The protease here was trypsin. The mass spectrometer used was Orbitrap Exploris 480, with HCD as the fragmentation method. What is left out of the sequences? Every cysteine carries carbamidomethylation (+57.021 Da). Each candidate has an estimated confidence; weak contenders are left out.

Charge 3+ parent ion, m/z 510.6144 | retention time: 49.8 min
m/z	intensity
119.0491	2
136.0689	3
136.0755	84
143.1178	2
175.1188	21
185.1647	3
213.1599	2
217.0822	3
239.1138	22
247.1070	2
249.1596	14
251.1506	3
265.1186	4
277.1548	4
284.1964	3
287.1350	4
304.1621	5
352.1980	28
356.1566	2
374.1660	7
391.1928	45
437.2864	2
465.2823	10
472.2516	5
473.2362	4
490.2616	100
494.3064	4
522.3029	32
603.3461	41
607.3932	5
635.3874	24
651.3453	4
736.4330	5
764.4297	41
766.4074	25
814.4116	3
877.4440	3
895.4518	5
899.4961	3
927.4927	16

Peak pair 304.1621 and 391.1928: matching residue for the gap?
A difference of 87.0307 is observed; it matches serine (S), residue mass 87.0320.

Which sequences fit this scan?
THLIGIEYIVSER
Certainty: very high, 99%

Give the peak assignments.
y4+ at 490.2616, imm. Y at 136.0755, y3+ at 391.1928, b7+ at 764.4297, y5+ at 603.3461, b5+ at 522.3029, b3+ at 352.1980, y6+ at 766.4074, b6+ at 635.3874, b2+ at 239.1138, y1+ at 175.1188, b8+ at 927.4927, int YI-CO at 249.1596, b4+ at 465.2823, y3-NH3+ at 374.1660, a6+ at 607.3932, y7+ at 895.4518, a7+ at 736.4330, y4-H2O+ at 472.2516, y2+ at 304.1621, int YI at 277.1548, y4-NH3+ at 473.2362, a5+ at 494.3064, y2-NH3+ at 287.1350, int SE at 217.0822, a8+ at 899.4961, int HL at 251.1506, int IV-CO at 185.1647, y7-H2O+ at 877.4440, int LIG at 284.1964, int IV at 213.1599, a4+ at 437.2864

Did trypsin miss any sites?
There are none.